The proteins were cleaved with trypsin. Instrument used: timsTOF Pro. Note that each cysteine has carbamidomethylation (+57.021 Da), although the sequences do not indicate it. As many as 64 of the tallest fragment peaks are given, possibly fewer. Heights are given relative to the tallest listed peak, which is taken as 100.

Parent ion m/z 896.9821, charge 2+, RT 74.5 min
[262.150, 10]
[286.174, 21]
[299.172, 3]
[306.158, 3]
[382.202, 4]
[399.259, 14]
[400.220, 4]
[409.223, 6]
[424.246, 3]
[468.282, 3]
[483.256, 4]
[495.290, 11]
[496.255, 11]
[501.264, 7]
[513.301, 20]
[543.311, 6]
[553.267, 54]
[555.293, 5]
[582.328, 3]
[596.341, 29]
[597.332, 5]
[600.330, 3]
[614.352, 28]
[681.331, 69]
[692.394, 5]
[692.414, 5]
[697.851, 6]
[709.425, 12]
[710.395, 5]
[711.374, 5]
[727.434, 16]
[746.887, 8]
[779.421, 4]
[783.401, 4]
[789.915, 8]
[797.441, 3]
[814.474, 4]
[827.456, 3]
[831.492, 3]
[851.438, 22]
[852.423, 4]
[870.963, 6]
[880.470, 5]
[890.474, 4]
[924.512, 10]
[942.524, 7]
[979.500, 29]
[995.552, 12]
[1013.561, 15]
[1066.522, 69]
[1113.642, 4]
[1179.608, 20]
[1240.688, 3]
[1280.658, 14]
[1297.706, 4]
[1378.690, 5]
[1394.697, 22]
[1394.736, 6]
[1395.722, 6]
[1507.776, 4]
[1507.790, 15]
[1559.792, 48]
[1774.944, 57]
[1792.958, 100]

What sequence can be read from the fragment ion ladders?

Neutral mass 1791.950 Da (precursor m/z 896.9821, 2+).

y series, C-terminal end first, starting from the mass of water plus a proton (19.018):
y2 262.150: +243.132 = maybe D + K, or R + S; order not shown
y3 409.223: +147.073 = F
y4 496.255: +87.032 = S
y5 553.267: +57.012 = G
y6 681.331: +128.064 = Q
y8 851.438: +170.107 = maybe A + V, or G + L/I; order not shown
y9 979.500: +128.062 = Q
y10 1066.522: +87.022 = S
y11 1179.608: +113.086 = L/I
y12 1280.658: +101.050 = T
y13 1394.697: +114.039 = N
y14 1507.790: +113.093 = L/I
Interval from the last y ion to the full peptide (MH+): 285.17 = maybe V + W; order not shown

The b ions, taken from the N-terminus, build up from a proton (1.007):
b ion 286.174: +285.167 = maybe V + W; order not shown
b ion 399.259: +113.085 = L/I
b ion 513.301: +114.042 = N
b ion 614.352: +101.051 = T
b ion 727.434: +113.082 = L/I
b ion 814.474: +87.040 = S
b ion 942.524: +128.050 = Q
b ion 1013.561: +71.037 = A
b ion 1240.688: +227.127 = maybe A + R, or L/I + N, or Q + V; order not shown
b ion 1297.706: +57.018 = G

Joining the ladders at b 1013.561 and y 681.331: 99.07 = V

These singly charged ions give only part of the sequence: [285.167]LNTLSQAVQGSF[243.132]. L is written for L/I.

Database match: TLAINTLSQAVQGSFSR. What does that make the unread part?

Gap 285.167 -> TLA (285.169)
Gap 243.132 -> SR (243.133)
Peptide mass: 1791.948 Da (calculated).

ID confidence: confident, 99%
Explained peaks: 262.150 is y2, 286.174 is b3, 299.172 is int AIN, 399.259 is b4, 400.220 is int AINT, 409.223 is y3, 495.290 is b5-H2O, 496.255 is y4, 513.301 is b5, 553.267 is y5, 596.341 is b6-H2O, 597.332 is b6-NH3, 614.352 is b6, 681.331 is y6, 697.851 is y13++, 709.425 is b7-H2O, 710.395 is b7-NH3, 727.434 is b7, 789.915 is y15++, 797.441 is b8-NH3, 814.474 is b8, 851.438 is y8, 924.512 is b9-H2O, 942.524 is b9, 979.500 is y9, 995.552 is b10-H2O, 1013.561 is b10, 1066.522 is y10, 1179.608 is y11, 1240.688 is b12, 1280.658 is y12, 1297.706 is b13, 1394.697 is y13, 1507.790 is y14, 1792.958 is precursor